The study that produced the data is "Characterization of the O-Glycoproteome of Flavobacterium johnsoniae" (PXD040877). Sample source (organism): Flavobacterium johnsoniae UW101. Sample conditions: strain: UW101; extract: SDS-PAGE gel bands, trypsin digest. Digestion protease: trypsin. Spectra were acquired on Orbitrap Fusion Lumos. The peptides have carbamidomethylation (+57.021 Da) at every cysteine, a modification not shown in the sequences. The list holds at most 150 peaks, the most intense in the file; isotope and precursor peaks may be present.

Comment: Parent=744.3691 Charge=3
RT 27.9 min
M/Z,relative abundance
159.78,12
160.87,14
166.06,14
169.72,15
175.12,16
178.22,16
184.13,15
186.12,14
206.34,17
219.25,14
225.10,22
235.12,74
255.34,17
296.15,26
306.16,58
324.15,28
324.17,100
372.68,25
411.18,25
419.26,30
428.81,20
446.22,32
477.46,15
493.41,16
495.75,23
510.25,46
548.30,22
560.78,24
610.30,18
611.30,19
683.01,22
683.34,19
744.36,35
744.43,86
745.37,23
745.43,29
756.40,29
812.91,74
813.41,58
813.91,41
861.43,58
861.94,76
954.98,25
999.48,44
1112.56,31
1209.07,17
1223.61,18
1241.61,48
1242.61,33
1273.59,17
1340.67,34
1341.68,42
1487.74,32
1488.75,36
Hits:
  VSHWPHFVEIDQAHESGKK (0.99)
Theoretical neutral mass: 2230.0919 Da | Matched intensity: 70% | Source protein: YD repeat protein (Fjoh_0606, A5FMC0) | Residues the ladder does not order: V1-H3, D11-Q12, A13-H14, S16-K19
Peak assignments: 324.17 b3, 861.94 y15²⁺ isotope, 812.91 y14²⁺, 235.12 PH internal, 861.43 y15²⁺, 306.16 b3-H2O, 813.41 y14²⁺ isotope, 1241.61 y11, 510.25 b4, 999.48 y9, 1341.68 y12 isotope, 813.91 y14²⁺ 2nd isotope, 1488.75 y13 isotope, 1340.67 y12, 1242.61 y11 isotope, 446.22 b7²⁺, 1487.74 y13, 1112.56 y10, 419.26 y4, 756.40 y7, 324.15 HW internal, 296.15 HW-CO internal, 372.68 b6²⁺, 411.18 SHW internal, 495.75 b8²⁺, 225.10 SH internal, 548.30 y5, 1223.61 y11-H2O, 610.30 PHFVE internal, 186.12 GK internal